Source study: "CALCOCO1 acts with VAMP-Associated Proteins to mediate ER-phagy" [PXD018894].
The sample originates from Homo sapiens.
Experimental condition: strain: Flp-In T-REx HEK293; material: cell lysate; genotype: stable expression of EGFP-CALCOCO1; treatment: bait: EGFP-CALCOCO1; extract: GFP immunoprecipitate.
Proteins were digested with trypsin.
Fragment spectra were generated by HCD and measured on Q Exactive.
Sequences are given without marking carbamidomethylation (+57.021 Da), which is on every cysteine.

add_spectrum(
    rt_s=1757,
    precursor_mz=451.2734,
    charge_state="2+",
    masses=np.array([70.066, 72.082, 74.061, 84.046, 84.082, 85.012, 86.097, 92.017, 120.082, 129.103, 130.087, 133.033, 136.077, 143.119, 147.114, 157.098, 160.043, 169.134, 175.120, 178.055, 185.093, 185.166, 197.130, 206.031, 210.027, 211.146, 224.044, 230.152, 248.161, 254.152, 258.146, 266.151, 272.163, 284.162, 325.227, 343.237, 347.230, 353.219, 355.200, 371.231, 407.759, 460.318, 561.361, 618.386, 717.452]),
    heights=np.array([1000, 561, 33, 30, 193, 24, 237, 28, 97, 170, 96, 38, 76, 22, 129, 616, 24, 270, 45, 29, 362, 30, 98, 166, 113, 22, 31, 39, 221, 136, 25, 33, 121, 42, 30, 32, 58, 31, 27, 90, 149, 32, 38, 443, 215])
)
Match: SPVGTLVTK
Match confidence: 0.99
Calculated monoisotopic mass: 900.5280 Da; Matched intensity: 86%; Bonds covered: 8 of 8; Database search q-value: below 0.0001
Annotated peaks: 70.07 immonium P, 72.08 immonium V, 74.06 immonium T, 84.08 immonium K-NH3, 86.10 immonium L/I, 129.10 y1-H2O, 130.09 y1-NH3, 147.11 y1, 157.10 a2, 169.13 internal PV-CO, 185.09 b2, 197.13 internal PV, 230.15 y2-H2O, 248.16 y2, 254.15 internal PVG, 258.15 internal VGT, 266.15 b3-H2O, 272.16 internal GTL, 284.16 b3, 347.23 y3, 355.20 internal PVGT, 371.23 internal VGTL, 407.76 y8²⁺, 460.32 y4, 561.36 y5, 618.39 y6, 717.45 y7